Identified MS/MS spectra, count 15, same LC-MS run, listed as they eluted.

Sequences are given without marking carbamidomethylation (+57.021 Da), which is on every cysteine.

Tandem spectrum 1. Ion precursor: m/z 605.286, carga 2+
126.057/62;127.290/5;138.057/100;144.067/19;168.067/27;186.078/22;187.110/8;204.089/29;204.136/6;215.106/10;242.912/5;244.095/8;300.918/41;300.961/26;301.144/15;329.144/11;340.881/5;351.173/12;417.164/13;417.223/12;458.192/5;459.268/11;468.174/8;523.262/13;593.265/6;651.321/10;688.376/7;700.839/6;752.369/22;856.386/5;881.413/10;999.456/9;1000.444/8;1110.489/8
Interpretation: VDNETQATM(ox)GK
Est. probability: 90%
Explained peaks:
mz,ion
187.110,a2
204.136,y2
215.106,b2
329.144,b3
351.173,y3
458.192,b4
523.262,y5
651.321,y6
752.369,y7
881.413,y8
1110.489,y10

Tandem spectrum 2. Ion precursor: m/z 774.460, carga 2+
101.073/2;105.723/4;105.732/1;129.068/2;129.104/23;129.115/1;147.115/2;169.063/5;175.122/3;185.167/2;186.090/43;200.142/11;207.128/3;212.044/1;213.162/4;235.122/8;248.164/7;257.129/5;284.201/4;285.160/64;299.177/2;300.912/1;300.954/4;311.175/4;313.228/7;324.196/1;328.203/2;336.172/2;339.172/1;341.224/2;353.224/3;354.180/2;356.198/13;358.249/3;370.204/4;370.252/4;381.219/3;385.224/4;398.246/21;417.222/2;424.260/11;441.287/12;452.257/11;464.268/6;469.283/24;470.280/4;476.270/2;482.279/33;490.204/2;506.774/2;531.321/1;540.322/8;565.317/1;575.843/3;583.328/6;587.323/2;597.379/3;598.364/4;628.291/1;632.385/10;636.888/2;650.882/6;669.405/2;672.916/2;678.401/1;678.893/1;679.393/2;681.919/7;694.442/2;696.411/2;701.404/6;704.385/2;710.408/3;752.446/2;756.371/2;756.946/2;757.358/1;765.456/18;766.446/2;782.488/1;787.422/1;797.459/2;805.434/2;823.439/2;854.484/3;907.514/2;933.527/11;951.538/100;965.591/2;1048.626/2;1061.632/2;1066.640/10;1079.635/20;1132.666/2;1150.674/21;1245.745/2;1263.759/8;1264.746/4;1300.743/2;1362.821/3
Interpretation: GQVLAKPGTITPHTK
Est. probability: 99%
Explained peaks:
mz,ion
101.073,Q immonium
129.104,y1-H2O
147.115,y1
169.063,b2-NH3
185.167,int VL-CO
186.090,b2
200.142,int AK
207.128,int PH-CO
213.162,int VL
235.122,int PH
248.164,y2
284.201,int VLA
285.160,b3
313.228,int LAK
336.172,int TPH
341.224,int QVL
370.252,a4
381.219,b4-NH3
385.224,y3
398.246,b4
441.287,a5
452.257,b5-NH3
464.268,y4-H2O
469.283,b5
476.270,y9(2+)
482.279,y4
531.321,y10-H2O(2+)
540.322,y10(2+)
565.317,y5-H2O
575.843,y11(2+)
583.328,y5
597.379,b6
632.385,y12(2+)
650.882,b13(2+)
672.916,y13-H2O(2+)
678.401,y6-H2O
679.393,y6-NH3
681.919,y13(2+)
696.411,y6
701.404,b14(2+)
765.456,parent-H2O(2+)
797.459,y7
854.484,y8
933.527,y9-H2O
951.538,y9
965.591,b10
1048.626,b11-H2O
1061.632,y10-H2O
1066.640,b11
1079.635,y10
1132.666,y11-H2O
1150.674,y11
1245.745,y12-H2O
1263.759,y12
1300.743,b13
1362.821,y13

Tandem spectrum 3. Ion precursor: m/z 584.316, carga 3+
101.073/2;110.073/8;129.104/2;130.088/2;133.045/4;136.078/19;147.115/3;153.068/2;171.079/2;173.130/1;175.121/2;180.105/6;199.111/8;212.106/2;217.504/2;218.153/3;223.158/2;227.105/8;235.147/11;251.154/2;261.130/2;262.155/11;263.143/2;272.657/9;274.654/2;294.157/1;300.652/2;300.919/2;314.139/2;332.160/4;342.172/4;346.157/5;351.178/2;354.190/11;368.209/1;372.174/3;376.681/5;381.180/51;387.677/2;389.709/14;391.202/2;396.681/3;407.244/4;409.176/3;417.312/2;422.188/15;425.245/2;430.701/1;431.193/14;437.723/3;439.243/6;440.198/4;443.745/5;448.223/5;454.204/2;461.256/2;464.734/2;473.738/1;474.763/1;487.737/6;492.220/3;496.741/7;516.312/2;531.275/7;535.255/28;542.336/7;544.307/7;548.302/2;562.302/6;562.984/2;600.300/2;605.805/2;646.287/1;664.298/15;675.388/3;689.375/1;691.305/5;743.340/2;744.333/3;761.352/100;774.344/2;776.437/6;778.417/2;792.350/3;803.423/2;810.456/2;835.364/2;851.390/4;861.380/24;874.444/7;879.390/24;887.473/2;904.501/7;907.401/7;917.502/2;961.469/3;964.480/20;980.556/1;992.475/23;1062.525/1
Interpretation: HGVIHYAVANM(ox)PGAVAK
Est. probability: 99%
Explained peaks:
mz,ion
110.073,H immonium
129.104,y1-H2O
130.088,y1-NH3
136.078,Y immonium
147.115,y1
218.153,y2
272.657,b5(2+)
294.157,b3
354.190,b6(2+)
389.709,b7(2+)
407.244,b4
439.243,b8(2+)
474.763,b9(2+)
516.312,a5
542.336,y6
544.307,b5
562.984,parent-CH4SO(3+)
689.375,y7
778.417,b7
803.423,y8
810.456,y9-CH4SO
Likely co-fragmented peptide: RPGGYCTSLPESGESR, charge 3, m/z 584.95; its peaks: y1 175.121, y2 262.155, b4 368.209, y4 448.223, b5 531.275, y5 535.255, y6 664.298, b6 691.305, y7 761.352, y8 874.444, b8 879.390, y9 961.469, b9 992.475, y10 1062.525

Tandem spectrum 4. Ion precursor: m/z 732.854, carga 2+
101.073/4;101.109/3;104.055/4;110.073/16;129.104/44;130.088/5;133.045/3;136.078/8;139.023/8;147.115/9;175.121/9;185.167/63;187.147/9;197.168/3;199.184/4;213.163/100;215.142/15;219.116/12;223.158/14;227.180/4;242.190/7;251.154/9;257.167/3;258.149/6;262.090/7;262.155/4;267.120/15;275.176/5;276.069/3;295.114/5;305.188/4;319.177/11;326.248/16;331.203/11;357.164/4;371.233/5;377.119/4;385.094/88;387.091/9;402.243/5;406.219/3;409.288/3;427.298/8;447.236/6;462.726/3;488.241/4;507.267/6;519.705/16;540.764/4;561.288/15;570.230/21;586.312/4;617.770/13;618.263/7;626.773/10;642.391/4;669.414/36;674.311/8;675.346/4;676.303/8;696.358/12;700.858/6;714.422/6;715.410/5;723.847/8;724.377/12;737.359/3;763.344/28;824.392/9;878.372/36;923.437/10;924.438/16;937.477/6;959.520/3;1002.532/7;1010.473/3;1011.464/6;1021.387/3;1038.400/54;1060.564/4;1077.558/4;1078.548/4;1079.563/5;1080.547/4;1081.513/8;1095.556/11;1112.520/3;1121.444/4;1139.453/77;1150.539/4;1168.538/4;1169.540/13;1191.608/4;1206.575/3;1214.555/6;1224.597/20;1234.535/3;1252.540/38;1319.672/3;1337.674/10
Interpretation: VLLTCDSDNQGSR
Est. probability: 99%
Explained peaks:
mz,ion
101.073,Q immonium
133.045,C(cam) immonium
175.121,y1
185.167,a2
187.147,int LT-CO
199.184,int LL-CO
213.163,b2
215.142,int LT
227.180,int LL
262.090,int TC
262.155,y2
276.069,int CD
319.177,y3
326.248,b3
377.119,int TCD
409.288,b4-H2O
427.298,b4
447.236,y4
519.705,y9(2+)
570.230,y10(2+)
617.770,y11-H2O(2+)
618.263,y11-NH3(2+)
626.773,y11(2+)
674.311,y12-H2O(2+)
676.303,y6
723.847,parent-H2O(2+)
763.344,y7
878.372,y8
1038.400,y9
1121.444,y10-H2O
1139.453,y10
1234.535,y11-H2O
1252.540,y11
Likely co-fragmented peptide: KLEGTISTETMQK, charge 2, m/z 733.39; its peaks: y1 147.115, b2 242.190, y2 275.176, b3 371.233, y3 406.219, y4 507.267, b6 642.391, y6 737.359, y7 824.392, y8 937.477, b9 959.520, b10 1060.564, y10 1095.556, b11 1191.608, y11 1224.597, b12 1319.672, y12 1337.674

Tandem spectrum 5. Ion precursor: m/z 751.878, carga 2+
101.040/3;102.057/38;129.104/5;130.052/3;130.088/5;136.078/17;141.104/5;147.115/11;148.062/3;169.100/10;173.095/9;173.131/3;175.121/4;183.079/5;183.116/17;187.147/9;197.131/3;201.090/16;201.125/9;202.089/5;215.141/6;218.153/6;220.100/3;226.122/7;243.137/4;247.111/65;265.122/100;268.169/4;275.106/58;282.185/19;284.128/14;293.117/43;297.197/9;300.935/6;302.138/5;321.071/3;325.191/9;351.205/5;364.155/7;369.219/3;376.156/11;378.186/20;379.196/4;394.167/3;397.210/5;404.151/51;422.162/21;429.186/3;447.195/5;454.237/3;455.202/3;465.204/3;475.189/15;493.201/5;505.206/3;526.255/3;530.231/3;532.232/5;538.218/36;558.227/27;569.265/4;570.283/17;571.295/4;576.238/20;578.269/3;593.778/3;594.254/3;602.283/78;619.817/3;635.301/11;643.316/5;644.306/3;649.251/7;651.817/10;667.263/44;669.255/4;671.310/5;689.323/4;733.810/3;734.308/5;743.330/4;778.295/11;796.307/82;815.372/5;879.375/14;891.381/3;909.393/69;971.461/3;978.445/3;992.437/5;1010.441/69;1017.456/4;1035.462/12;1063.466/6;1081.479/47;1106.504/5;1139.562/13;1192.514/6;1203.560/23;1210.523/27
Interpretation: VTVPAGVEDGQQM(ox)R
Est. probability: 90%
Explained peaks:
mz,ion
102.057,E immonium
173.131,a2
175.121,y1
183.116,b2-H2O
201.125,b2
282.185,b3-H2O
570.283,y11-CH4SO(2+)
602.283,y11(2+)
619.817,y12-CH4SO(2+)
635.301,y5
651.817,y12(2+)
815.372,y7-CH4SO
879.375,y7
971.461,y9-CH4SO
978.445,y8
1017.456,y9-H2O
1035.462,y9
1106.504,y10
1139.562,y11-CH4SO
1203.560,y11
Likely co-fragmented peptide: EYEATLEECCAK, charge 2, m/z 751.82; its peaks: y1 147.115, y2 218.153, b2 293.117, y3 378.186, b3 422.162, b4 493.201, y4 538.218, y5 667.263, y6 796.307, y7 909.393, y8 1010.441, y9 1081.479, y10 1210.523

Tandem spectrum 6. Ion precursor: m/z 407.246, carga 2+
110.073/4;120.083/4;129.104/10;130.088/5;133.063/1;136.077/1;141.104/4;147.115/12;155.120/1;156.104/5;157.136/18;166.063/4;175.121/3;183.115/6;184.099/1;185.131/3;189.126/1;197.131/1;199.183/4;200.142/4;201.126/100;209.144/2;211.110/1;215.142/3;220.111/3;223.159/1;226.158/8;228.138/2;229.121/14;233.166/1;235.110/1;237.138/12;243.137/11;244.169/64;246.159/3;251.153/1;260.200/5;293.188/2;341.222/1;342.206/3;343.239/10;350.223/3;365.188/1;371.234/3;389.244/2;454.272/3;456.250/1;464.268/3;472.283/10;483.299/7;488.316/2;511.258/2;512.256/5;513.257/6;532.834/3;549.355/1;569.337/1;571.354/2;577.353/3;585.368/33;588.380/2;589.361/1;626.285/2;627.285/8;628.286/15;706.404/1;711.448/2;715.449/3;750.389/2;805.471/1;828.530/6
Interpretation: DIIEVPK
Est. probability: 95%
Explained peaks:
mz,ion
129.104,y1-H2O
130.088,y1-NH3
147.115,y1
197.131,int VP
201.126,a2
211.110,b2-H2O
215.142,int IE-CO
226.158,y2-H2O
229.121,b2
243.137,int IE
244.169,y2
293.188,y5(2+)
342.206,b3
343.239,y3
454.272,y4-H2O
472.283,y4
585.368,y5

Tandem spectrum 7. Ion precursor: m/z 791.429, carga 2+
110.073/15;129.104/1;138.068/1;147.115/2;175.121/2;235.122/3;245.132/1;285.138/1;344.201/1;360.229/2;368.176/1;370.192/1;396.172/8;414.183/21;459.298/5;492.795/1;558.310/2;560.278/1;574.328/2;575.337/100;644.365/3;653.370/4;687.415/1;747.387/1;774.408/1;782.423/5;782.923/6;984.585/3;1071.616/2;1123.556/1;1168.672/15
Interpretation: EFHPSPTVIDVGGVK
Est. probability: 99%
Explained peaks:
mz,ion
110.073,H immonium
129.104,y1-H2O
147.115,y1
235.122,int HP
285.138,int FH
360.229,y4
396.172,b3-H2O
414.183,b3
459.298,y5
492.795,y10(2+)
574.328,y6
644.365,y13-H2O(2+)
653.370,y13(2+)
687.415,y7
782.423,parent-H2O(2+)
782.923,parent-H2O(2+)+i
984.585,y10
1071.616,y11
1123.556,b10
1168.672,y12

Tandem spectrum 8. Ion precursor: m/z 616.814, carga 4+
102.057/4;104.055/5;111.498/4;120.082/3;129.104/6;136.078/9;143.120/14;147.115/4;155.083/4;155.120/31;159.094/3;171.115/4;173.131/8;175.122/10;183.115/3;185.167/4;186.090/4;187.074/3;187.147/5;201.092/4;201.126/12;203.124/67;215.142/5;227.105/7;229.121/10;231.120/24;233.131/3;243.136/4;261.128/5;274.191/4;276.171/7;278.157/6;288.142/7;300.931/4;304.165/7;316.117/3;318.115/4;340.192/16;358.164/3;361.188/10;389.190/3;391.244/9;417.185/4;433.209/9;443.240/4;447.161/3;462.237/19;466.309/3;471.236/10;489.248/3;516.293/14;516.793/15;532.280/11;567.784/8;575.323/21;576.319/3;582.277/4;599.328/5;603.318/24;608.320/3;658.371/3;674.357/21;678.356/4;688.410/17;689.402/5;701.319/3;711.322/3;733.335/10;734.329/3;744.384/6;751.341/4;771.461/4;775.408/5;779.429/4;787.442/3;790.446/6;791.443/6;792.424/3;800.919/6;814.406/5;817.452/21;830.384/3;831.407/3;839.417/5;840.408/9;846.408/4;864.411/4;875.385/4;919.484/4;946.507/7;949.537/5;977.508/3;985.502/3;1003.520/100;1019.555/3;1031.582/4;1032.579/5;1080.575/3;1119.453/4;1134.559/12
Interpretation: ENKDYTILADKEEQIAAVEER
Est. probability: 90%
Explained peaks:
mz,ion
102.057,a1
136.078,Y immonium
175.122,y1
304.165,y2
433.209,y3
532.280,y4
603.318,y5
674.357,y6
733.335,b6-H2O
744.384,y13(2+)
751.341,b6
787.442,y7
800.919,y14(2+)
839.417,b14(2+)
846.408,b7-H2O
864.411,b7
977.508,b8

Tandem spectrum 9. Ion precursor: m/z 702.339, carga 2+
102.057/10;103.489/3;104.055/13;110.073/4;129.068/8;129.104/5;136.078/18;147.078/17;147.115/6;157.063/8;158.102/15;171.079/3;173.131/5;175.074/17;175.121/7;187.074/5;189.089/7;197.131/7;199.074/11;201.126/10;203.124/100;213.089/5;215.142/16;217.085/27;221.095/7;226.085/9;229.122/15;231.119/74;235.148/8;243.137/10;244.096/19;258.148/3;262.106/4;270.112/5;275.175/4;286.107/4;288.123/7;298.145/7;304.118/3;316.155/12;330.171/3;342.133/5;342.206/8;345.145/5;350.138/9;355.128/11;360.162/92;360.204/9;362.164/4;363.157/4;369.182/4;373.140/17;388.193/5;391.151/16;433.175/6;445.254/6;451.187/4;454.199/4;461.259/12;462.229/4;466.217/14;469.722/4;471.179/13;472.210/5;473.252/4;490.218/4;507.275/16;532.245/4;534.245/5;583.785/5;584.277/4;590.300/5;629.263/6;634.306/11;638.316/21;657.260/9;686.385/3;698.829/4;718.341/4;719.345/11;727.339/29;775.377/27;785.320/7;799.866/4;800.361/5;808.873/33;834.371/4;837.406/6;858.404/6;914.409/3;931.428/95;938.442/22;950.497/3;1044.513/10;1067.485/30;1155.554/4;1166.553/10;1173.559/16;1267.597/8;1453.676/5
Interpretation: MVEIPDEEWQK
Est. probability: 99%
Explained peaks:
mz,ion
102.057,E immonium
104.055,M immonium
129.104,y1-H2O
147.115,y1
203.124,a2
231.119,b2
258.148,y2-NH3
275.175,y2
342.133,int PDE
342.206,int VEI
360.162,b3
445.254,a4
461.259,y3
466.217,y7(2+)
471.179,int PDEE
473.252,b4
590.300,y4
657.260,int PDEEW
719.345,y5
785.320,int PDEEWQ
834.371,y6
914.409,y7-NH3
931.428,y7
1044.513,y8
1155.554,y9-H2O
1173.559,y9

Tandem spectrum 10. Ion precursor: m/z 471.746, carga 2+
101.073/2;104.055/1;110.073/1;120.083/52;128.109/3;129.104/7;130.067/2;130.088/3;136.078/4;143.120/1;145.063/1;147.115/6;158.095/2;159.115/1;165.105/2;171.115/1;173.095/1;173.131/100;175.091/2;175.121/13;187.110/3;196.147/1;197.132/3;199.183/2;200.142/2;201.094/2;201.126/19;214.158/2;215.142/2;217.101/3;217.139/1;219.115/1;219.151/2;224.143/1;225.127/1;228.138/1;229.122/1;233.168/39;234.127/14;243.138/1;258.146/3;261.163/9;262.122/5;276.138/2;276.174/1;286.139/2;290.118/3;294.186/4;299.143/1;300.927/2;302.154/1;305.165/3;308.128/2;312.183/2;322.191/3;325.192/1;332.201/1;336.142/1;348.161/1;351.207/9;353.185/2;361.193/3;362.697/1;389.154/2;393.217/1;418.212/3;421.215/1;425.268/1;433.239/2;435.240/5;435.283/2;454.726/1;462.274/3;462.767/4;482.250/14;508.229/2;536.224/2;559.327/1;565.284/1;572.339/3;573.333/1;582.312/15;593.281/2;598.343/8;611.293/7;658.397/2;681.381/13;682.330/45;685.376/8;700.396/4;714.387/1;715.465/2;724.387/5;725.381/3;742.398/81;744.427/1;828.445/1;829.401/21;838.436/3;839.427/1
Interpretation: LFAEMGFK
Est. probability: 99%
Explained peaks:
mz,ion
104.055,M immonium
120.083,F immonium
129.104,y1-H2O
130.088,y1-NH3
147.115,y1
233.168,a2
261.163,b2
276.174,y2-H2O
294.186,y2
332.201,b3
336.142,int MGF
348.161,int FAE
351.207,y3
389.154,int AEMG
482.250,y4
593.281,y5-H2O
611.293,y5
682.330,y6
829.401,y7
Likely co-fragmented peptide: NFVFPYR, charge 2, m/z 471.75; its peaks: y1 175.121, b2 262.122, b3 361.193, y3 435.240, y4 582.312, y5 681.381, y6 828.445

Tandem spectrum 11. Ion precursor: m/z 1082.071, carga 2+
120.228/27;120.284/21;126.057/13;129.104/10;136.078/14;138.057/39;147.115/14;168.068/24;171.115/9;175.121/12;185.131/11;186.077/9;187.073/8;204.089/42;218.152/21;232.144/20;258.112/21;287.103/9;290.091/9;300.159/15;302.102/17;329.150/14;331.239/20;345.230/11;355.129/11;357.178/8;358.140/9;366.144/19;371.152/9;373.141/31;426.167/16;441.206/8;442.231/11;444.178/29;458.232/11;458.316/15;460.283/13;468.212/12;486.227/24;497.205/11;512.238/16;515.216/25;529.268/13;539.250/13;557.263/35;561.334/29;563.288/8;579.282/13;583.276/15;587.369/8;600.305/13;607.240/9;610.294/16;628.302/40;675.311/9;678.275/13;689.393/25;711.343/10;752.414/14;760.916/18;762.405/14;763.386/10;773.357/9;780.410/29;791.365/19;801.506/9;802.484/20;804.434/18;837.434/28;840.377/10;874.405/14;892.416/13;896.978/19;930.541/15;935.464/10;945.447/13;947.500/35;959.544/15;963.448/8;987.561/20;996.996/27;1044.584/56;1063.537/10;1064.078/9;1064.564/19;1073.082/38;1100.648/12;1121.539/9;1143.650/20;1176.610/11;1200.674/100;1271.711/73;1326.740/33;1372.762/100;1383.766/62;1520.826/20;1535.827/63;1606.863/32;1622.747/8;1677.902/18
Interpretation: LADGEAAYTAGVNQLQTELAK
Est. probability: 90%
Explained peaks:
mz,ion
129.104,y1-H2O
136.078,Y immonium
147.115,y1
185.131,b2
187.073,int AD
218.152,y2
258.112,int GEA
300.159,b3
302.102,int DGE
329.150,int GEAA
331.239,y3
357.178,b4
373.141,int ADGE
458.232,a5
460.283,y4
468.212,b5-H2O
486.227,b5
529.268,a6
539.250,b6-H2O
557.263,b6
561.334,y5
600.305,a7
610.294,b7-H2O
628.302,b7
689.393,y6
773.357,b8-H2O
791.365,b8
802.484,y7
874.405,b9-H2O
892.416,b9
930.541,y8
935.464,a10
945.447,b10-H2O
963.448,b10
1044.584,y9
1143.650,y10
1200.674,y11
1271.711,y12
1372.762,y13
1535.827,y14
1606.863,y15
1677.902,y16
Likely co-fragmented peptide: VAVTGQSHGPELGETIELLGR, charge 2, m/z 1082.09; its peaks: b2 171.115, y1 175.121, y2 232.144, y3 345.230, y4 458.316, b8 780.410, b9 837.434, y9 987.561, b11 1063.537, y10 1100.648, b12 1176.610, y12 1326.740, y13 1383.766, y14 1520.826

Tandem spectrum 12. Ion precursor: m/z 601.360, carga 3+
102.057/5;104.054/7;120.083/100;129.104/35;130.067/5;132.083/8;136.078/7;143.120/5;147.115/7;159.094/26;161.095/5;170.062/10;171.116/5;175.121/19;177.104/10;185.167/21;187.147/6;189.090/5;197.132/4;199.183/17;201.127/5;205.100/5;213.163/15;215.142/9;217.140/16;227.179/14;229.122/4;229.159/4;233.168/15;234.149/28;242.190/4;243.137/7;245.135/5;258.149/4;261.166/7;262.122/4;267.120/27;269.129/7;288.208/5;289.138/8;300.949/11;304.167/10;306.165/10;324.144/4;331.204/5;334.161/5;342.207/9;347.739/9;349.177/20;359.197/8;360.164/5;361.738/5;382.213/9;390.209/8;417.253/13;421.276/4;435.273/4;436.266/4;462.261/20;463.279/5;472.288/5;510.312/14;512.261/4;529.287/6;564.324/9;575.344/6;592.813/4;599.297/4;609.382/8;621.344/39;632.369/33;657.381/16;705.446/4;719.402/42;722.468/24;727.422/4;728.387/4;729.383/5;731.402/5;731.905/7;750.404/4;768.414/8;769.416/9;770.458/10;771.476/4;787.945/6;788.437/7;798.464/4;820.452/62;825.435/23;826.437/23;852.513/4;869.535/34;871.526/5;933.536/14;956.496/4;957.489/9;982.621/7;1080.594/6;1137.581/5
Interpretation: VLKPNGLFITSGIIDSK
Est. probability: 99%
Explained peaks:
mz,ion
120.083,F immonium
129.104,y1-H2O
143.120,int GL-CO
147.115,y1
161.095,int TS-CO
171.116,int GL
185.167,a2
187.147,int IT-CO
189.090,int TS
197.132,int IT-H2O
199.183,int II-CO
201.127,int ID-CO
213.163,b2
215.142,int IT
227.179,int II
229.122,int ID
234.149,y2
242.190,int LK
258.149,int SGI
269.129,int PNG
342.207,int IID
349.177,y3
359.197,int ITSG
361.738,b7(2+)
382.213,int PNGL
435.273,b8(2+)
462.261,y4
529.287,int PNGLF
575.344,y5
609.382,b6
632.369,y6
705.446,b7-NH3
719.402,y7
722.468,b7
731.402,y14(2+)
731.905,y14(2+)+i
820.452,y8
852.513,b8-NH3
869.535,b8
933.536,y9
982.621,b9
1080.594,y10

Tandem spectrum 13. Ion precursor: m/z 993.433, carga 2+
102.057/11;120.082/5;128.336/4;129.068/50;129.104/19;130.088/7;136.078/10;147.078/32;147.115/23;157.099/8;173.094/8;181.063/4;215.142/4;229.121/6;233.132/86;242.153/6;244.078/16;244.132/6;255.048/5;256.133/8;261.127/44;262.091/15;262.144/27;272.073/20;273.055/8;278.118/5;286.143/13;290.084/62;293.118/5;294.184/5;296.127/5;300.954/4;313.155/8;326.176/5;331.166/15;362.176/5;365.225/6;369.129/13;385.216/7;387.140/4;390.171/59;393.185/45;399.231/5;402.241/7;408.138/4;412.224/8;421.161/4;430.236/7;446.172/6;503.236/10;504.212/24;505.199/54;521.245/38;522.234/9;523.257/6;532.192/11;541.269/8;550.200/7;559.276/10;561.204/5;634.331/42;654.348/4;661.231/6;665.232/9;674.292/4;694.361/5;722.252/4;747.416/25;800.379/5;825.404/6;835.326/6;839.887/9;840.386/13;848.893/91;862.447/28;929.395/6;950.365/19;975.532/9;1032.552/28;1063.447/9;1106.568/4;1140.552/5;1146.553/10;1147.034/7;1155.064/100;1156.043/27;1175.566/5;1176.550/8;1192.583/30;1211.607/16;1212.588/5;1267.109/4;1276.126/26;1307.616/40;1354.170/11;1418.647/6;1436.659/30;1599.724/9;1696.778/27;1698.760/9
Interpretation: ECPYEDCGLDILQMDK
Est. probability: 99%
Explained peaks:
mz,ion
102.057,a1
129.104,y1-H2O
130.088,y1-NH3
136.078,Y immonium
147.115,y1
229.121,int LD
233.132,int PY-CO
242.153,int LQ
244.132,y2-H2O
261.127,int PY
262.091,a2
262.144,y2
272.073,b2-H2O
286.143,int GLD
290.084,b2
293.118,int YE
369.129,b3-H2O
387.140,b3
390.171,int PYE
393.185,y3
399.231,int GLDI
421.161,int CPY
503.236,y4-H2O
505.199,int PYED
521.245,y4
532.192,b4-H2O
550.200,b4
634.331,y5
661.231,b5-H2O
665.232,int PYEDC
722.252,int PYEDCG
747.416,y6
839.887,y14-H2O(2+)
840.386,y14-NH3(2+)
848.893,y14(2+)
862.447,y7
975.532,y8
1032.552,y9
1175.566,y10-NH3
1192.583,y10
1307.616,y11
1418.647,y12-H2O
1436.659,y12
1599.724,y13
1696.778,y14

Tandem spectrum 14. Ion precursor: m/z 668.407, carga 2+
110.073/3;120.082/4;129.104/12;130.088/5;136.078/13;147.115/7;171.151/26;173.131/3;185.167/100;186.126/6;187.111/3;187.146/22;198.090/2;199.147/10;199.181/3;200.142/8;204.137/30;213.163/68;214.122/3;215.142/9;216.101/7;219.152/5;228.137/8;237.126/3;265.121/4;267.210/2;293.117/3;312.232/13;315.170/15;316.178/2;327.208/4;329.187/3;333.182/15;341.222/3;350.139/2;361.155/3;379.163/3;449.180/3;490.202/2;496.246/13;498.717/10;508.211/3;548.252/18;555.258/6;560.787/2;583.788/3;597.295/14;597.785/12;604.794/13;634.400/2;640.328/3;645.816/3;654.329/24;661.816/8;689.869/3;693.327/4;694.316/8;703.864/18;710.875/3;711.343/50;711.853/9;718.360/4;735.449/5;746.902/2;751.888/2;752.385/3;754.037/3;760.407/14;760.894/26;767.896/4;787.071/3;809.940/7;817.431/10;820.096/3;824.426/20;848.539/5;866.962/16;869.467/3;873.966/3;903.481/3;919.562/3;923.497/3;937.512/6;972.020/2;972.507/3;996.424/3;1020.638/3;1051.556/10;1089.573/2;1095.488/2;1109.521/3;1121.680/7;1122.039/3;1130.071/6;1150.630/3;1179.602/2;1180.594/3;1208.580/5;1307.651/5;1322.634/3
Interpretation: TLTTALTFQVLK
Est. probability: 90%
Explained peaks:
mz,ion
120.082,F immonium
129.104,y1-H2O
130.088,y1-NH3
147.115,y1
187.146,a2
215.142,b2
634.400,y5
735.449,y6
848.539,y7
1121.680,y10

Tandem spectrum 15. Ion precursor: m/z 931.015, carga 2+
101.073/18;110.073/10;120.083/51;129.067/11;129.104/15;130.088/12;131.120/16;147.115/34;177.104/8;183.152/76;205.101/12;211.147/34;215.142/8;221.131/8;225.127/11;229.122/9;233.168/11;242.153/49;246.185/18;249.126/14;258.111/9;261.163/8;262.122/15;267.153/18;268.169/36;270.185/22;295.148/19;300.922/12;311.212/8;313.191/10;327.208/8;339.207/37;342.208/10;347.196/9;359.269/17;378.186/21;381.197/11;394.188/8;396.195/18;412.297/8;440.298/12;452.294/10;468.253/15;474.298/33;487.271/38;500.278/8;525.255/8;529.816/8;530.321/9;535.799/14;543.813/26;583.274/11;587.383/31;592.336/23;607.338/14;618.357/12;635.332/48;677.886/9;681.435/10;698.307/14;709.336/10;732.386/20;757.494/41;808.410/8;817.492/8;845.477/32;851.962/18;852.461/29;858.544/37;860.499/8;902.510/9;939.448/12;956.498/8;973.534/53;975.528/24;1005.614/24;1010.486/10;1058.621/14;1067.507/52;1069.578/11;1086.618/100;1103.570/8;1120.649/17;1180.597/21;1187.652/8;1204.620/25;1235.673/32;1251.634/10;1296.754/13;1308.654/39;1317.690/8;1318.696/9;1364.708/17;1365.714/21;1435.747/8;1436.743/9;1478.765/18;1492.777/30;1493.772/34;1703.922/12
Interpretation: LGVIGLGAIGAMVANDAYR
Est. probability: 90%
Explained peaks:
mz,ion
270.185,b3
525.255,y10-H2O(2+)
681.435,b8
709.336,y6
808.410,y7
939.448,y8
1010.486,y9
1067.507,y10
1180.597,y11
1251.634,y12
1308.654,y13
1478.765,y15
Likely co-fragmented peptide: LQANAHPIQLPIGAEDDFTGIIDLVK, charge 3, m/z 930.18; its peaks: y1 147.115, b2 242.153, y2 246.185, b3 313.191, y3 359.269, y4 474.298, y5 587.383, b6 635.332, b7 732.386, y7 757.494, b8 845.477, y8 858.544, b9 973.534, y9 1005.614, b10 1086.618, y11 1235.673, b12 1296.754, y12 1364.708, y13 1435.747, y14 1492.777

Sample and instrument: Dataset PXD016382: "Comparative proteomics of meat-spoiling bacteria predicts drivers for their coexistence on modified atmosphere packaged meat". Proteolytic enzyme: trypsin. Mass spectrometer Q Exactive HF-X, fragmentation HCD.